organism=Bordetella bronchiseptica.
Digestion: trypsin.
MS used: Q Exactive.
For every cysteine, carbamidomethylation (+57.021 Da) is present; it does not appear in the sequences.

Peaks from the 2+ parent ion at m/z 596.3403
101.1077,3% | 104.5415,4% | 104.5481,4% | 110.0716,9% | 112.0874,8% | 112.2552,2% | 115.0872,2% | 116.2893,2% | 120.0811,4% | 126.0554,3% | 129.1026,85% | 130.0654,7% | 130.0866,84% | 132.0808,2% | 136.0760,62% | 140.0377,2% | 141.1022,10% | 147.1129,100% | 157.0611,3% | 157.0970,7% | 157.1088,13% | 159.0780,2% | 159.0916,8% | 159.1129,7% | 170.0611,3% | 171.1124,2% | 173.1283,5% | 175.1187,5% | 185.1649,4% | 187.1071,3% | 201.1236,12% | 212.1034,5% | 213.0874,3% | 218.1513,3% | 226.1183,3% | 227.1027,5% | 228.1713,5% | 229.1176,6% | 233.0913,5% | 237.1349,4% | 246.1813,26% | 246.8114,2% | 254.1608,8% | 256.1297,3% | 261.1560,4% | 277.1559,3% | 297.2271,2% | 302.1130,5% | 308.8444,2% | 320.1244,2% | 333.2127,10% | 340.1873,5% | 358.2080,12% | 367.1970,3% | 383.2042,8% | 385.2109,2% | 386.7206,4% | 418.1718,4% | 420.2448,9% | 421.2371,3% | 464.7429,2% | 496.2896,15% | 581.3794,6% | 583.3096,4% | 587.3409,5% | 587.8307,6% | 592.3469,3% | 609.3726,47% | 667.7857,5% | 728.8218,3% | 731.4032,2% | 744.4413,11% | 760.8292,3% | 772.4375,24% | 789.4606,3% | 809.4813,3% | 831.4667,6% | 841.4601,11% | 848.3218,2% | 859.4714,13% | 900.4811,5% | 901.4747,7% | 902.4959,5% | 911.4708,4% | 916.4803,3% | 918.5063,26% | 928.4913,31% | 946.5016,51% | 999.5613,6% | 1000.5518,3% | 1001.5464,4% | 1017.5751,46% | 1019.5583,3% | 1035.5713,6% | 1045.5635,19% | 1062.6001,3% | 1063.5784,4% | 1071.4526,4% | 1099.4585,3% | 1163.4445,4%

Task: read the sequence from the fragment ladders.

Converting the precursor at m/z 596.3403 (2+) to neutral mass gives 1190.666 Da.

With water plus a proton (19.018) as the starting point, the y ladder from the C-terminus reads:
y1 147.1129: +128.0951 = K
y2 246.1813: +99.0684 = V
y3 333.2127: +87.0314 = S
y4 420.2448: +87.0321 = S
y5 583.3096: +163.0648 = Y
y7 809.4813: +226.1717 = maybe L/I + L/I
y9 1035.5713: +226.0900 = possibly E + P (order not shown)
From the final y ion to the whole peptide (MH+): 156.10 = R

The b series is read from the N-terminus and starts from a proton (1.007):
b2 254.1608: +253.1535 = possibly P + R (order not shown)
b3 383.2042: +129.0434 = E
b4 496.2896: +113.0854 = L/I
b5 609.3726: +113.0830 = L/I
b6 772.4375: +163.0649 = Y
b7 859.4714: +87.0339 = S
b8 946.5016: +87.0302 = S
b9 1045.5635: +99.0619 = V
Subtracting water and the last b ion from MH+: 128.10 = K

Given the precursor mass, the b ion at 254.1608 and the y ion at 1035.5713 break bonds that are 97.05 apart: P

RPELLYSSVK matches; calculated mass 1190.666 Da. Caveat: nothing in these steps tells L from I.

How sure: very strong
Assigned peaks: [(147.1129, "y1"), (129.1026, "y1-H2O"), (130.0866, "y1-NH3"), (136.0760, "Imm-Y"), (946.5016, "b8"), (609.3726, "b5"), (1017.5751, "y9-H2O"), (928.4913, "b8-H2O"), (918.5063, "a8"), (246.1813, "y2"), (772.4375, "b6"), (1045.5635, "b9"), (496.2896, "b4"), (859.4714, "b7"), (841.4601, "b7-H2O"), (744.4413, "a6"), (333.2127, "y3"), (420.2448, "y4"), (254.1608, "b2"), (383.2042, "b3"), (112.0874, "Imm-R-NH3"), (159.1129, "internal SV-CO"), (1035.5713, "y9"), (587.8307, "parent-NH3 2+"), (581.3794, "a5"), (340.1873, "y6-NH3 2+"), (227.1027, "internal PE"), (587.3409, "parent-H2O 2+"), (228.1713, "y2-H2O"), (237.1349, "b2-NH3"), (386.7206, "b6 2+"), (583.3096, "y5"), (421.2371, "b7-H2O 2+"), (101.1077, "Imm-K"), (187.1071, "internal SV"), (592.3469, "b5-NH3"), (809.4813, "y7"), (277.1559, "internal LY"), (464.7429, "b8-H2O 2+")]